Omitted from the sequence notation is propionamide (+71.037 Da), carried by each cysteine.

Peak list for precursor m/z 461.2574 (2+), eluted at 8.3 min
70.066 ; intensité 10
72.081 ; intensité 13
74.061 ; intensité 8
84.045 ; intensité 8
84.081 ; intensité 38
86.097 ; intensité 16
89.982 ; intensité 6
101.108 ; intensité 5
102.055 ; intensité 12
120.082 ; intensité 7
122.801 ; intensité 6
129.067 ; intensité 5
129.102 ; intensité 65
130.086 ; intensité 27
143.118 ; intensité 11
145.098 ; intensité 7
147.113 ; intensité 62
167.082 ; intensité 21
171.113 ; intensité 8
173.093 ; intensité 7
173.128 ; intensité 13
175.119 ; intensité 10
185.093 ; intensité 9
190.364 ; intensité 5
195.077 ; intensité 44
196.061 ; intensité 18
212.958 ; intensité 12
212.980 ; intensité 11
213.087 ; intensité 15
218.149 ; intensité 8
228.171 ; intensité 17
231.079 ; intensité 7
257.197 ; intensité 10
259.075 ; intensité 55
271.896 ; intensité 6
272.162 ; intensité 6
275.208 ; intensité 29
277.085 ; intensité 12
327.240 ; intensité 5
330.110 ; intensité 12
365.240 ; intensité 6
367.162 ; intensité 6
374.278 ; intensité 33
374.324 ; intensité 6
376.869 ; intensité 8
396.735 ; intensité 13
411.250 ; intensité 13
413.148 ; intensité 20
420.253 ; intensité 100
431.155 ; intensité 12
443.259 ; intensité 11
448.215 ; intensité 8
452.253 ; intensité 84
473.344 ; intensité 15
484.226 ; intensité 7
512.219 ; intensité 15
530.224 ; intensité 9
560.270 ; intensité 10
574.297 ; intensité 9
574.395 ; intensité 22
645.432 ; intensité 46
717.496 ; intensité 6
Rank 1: EM[Oxidation]ATVVKK
Confidence: very high
Modifications: oxidation on M2 | Formula: C39H72N10O13S | Calculated monoisotopic mass: 920.5001 Da | Matched intensity: 58% | Bond coverage: 7 of 7 | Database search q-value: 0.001 | Protein's organism: Bos taurus | Measured neutral mass: 920.500 Da | Stretches of unproven order: none
Marked peaks: 72.081 = V immonium, 74.061 = T immonium, 84.045 = E-H2O immonium, 84.081 = K-NH3 immonium, 101.108 = K immonium, 102.055 = a1, 129.102 = y1-H2O, 130.086 = y1-NH3, 145.098 = int. AT-CO, 147.113 = y1, 173.093 = int. AT, 213.087 = b2-CH4SO, 228.171 = int. VK, 257.197 = y2-H2O, 259.075 = b2-H2O, 272.162 = int. ATV, 275.208 = y2, 277.085 = b2, 327.240 = int. VVK, 330.110 = b3-H2O, 374.278 = y3, 396.735 = y7^2, 431.155 = b4-H2O, 452.253 = parent-H2O^2, 473.344 = y4, 530.224 = b5-H2O, 574.395 = y5, 645.432 = y6

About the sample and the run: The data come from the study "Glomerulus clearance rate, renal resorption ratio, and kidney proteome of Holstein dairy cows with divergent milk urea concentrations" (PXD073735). The sample was prepared from Bos taurus. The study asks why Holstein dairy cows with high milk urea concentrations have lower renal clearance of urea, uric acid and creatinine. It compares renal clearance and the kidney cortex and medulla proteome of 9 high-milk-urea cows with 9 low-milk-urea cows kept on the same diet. Proteolysis was carried out with trypsin. Instrument used: Q Exactive HF.